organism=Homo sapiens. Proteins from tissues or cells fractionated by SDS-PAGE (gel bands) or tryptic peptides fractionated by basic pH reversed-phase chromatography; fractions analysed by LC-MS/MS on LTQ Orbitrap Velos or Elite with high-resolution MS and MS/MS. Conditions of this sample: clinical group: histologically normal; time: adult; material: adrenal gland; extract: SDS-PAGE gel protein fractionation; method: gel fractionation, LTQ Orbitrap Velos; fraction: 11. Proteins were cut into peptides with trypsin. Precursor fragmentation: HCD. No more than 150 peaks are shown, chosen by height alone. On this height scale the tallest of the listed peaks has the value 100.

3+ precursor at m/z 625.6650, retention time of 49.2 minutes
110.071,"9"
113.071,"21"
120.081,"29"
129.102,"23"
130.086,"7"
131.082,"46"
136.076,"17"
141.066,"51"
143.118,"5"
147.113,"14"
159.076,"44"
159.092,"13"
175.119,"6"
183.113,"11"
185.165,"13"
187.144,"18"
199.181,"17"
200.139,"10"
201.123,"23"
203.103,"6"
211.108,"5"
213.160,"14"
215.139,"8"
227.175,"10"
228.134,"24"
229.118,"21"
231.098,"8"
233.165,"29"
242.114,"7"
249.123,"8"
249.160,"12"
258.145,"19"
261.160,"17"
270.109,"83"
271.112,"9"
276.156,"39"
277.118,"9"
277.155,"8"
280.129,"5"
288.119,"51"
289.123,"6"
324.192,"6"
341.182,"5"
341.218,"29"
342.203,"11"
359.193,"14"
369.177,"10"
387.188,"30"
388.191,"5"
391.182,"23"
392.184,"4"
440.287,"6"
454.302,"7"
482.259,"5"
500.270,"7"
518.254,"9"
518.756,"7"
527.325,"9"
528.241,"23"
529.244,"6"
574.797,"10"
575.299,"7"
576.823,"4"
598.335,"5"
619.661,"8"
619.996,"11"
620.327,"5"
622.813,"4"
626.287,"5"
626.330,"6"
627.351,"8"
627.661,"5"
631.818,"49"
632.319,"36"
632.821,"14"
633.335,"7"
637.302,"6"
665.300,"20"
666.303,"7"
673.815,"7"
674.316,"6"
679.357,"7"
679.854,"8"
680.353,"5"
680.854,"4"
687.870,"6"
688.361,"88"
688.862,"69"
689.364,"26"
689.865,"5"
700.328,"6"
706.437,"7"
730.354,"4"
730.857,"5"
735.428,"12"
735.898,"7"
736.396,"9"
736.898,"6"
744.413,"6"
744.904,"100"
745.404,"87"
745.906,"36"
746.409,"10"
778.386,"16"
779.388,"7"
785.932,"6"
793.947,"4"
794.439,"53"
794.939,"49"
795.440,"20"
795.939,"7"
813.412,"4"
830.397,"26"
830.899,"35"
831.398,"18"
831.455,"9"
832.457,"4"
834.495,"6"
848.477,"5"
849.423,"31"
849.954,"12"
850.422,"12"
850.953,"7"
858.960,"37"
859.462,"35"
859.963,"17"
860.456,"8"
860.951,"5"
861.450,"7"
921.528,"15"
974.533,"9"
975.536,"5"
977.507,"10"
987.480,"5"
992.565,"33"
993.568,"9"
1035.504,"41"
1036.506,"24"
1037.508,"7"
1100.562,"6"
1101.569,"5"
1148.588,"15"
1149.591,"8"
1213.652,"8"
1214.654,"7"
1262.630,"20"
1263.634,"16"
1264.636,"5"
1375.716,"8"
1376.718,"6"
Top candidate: GTEVIINLWALHHN(deam)EK
Confidence: confident
Calculated mass: 1873.9686 Da
Share of listed intensity explained: 76%
Source protein: Steroid 17-alpha-hydroxylase/17,20 lyase (CYP17A1, P05093)
Position in protein: 389-404
Species: Homo sapiens
Measured neutral mass: 1873.973 Da
Peaks accounted for: 110.071 (immonium H), 129.102 (y1-H2O), 130.086 (y1-NH3), 131.082 (a2), 141.066 (b2-H2O), 147.113 (y1), 159.076 (b2), 159.092 (immonium W), 185.165 (int. VI-CO), 199.181 (int. II-CO), 200.139 (int. IN-CO), 201.123 (int. EV-CO), 203.103 (int. TE-CO), 211.108 (int. EV-H2O), 213.160 (int. VI), 227.175 (int. II), 228.134 (int. IN), 229.118 (int. EV), 231.098 (int. TE), 258.145 (y2-H2O), 270.109 (b3-H2O), 271.112 (b3-H2O+i), 276.156 (y2), 288.119 (b3), 289.123 (b3+i), 324.192 (int. EVI-H2O), 341.218 (int. IIN), 342.203 (int. EVI), 359.193 (a4), 369.177 (b4-H2O), 387.188 (b4), 388.191 (b4+i), 391.182 (y3), 392.184 (y3+i), 440.287 (int. VIIN), 454.302 (int. IINL), 482.259 (b5-H2O), 500.270 (b5), 518.254 (y8²⁺), 518.756 (y8²⁺+i), 528.241 (y4), 529.244 (y4+i), 574.797 (y9²⁺), 575.299 (y9²⁺+i), 619.661 (parent-H2O³⁺), 619.996 (parent-H2O³⁺+i), 620.327 (parent-H2O³⁺+2i), 622.813 (y10-H2O²⁺), 631.818 (y10²⁺), 632.319 (y10²⁺+i), 632.821 (y10²⁺+2i), 665.300 (y5), 666.303 (y5+i), 679.357 (y11-H2O²⁺), 679.854 (y11-NH3²⁺), 680.353 (y11-NH3²⁺+i), 680.854 (y11-NH3²⁺+2i), 688.361 (y11²⁺), 688.862 (y11²⁺+i), 689.364 (y11²⁺+2i), 689.865 (y11²⁺+3i), 735.898 (y12-H2O²⁺), 736.396 (y12-NH3²⁺), 736.898 (y12-NH3²⁺+i), 744.904 (y12²⁺), 745.404 (y12²⁺+i), 745.906 (y12²⁺+2i), 746.409 (y12²⁺+3i), 778.386 (y6), 779.388 (y6+i), 794.439 (y13²⁺), 794.939 (y13²⁺+i), 795.440 (y13²⁺+2i), 795.939 (y13²⁺+3i), 849.423 (y7), 849.954 (y14-H2O²⁺), 850.422 (y7+i), 858.960 (y14²⁺), 859.462 (y14²⁺+i), 859.963 (y14²⁺+2i), 1035.504 (y8), 1036.506 (y8+i), 1037.508 (y8+2i), 1148.588 (y9), 1149.591 (y9+i), 1262.630 (y10), 1263.634 (y10+i), 1264.636 (y10+2i), 1375.716 (y11), 1376.718 (y11+i)